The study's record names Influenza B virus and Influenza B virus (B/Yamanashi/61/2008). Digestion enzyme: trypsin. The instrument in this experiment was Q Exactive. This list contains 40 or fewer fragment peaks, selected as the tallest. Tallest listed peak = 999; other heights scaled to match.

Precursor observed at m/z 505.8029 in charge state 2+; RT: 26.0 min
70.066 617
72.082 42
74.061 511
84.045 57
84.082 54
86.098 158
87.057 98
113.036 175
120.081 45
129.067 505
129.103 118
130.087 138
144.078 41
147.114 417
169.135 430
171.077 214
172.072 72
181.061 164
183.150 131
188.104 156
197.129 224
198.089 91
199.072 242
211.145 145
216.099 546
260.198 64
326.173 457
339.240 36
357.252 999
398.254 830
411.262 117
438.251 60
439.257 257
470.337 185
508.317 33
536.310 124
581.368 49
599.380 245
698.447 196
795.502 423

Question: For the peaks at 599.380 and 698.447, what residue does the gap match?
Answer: gap=99.067; residue=valine (V); residue mass=99.068

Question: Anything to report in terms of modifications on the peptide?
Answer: The answer is no.

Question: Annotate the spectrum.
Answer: 147.11 (y1 +K) | 260.20 (y2 +I) | 357.25 (y3 +P) | 470.34 (y4 +I) | 599.38 (y5 +E) | 698.45 (y6 +V) | 795.50 (y7 +P) | 398.25 (y7++) | 216.10 (b2 +TN) | 129.10 (y1-H2O) | 130.09 (y1-NH3) | 339.24 (y3-H2O) | 581.37 (y5-H2O) | 198.09 (b2-H2O) | 199.07 (b2-NH3) | 74.06 (a1) | 188.10 (a2) | 169.14 (PV-CO internal) | 183.15 (IP-CO internal) | 197.13 (PV internal) | 211.15 (IP internal) | 326.17 (PVE internal) | 439.26 (PVEI internal) | 536.31 (PVEIP internal) | 70.07 (Imm-P) | 72.08 (Imm-V) | 84.05 (Imm-E-H2O) | 84.08 (Imm-K-NH3) | 86.10 (Imm-L/I) | 87.06 (Imm-N)

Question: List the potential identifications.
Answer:
#1 TNPVEIPIK - 99%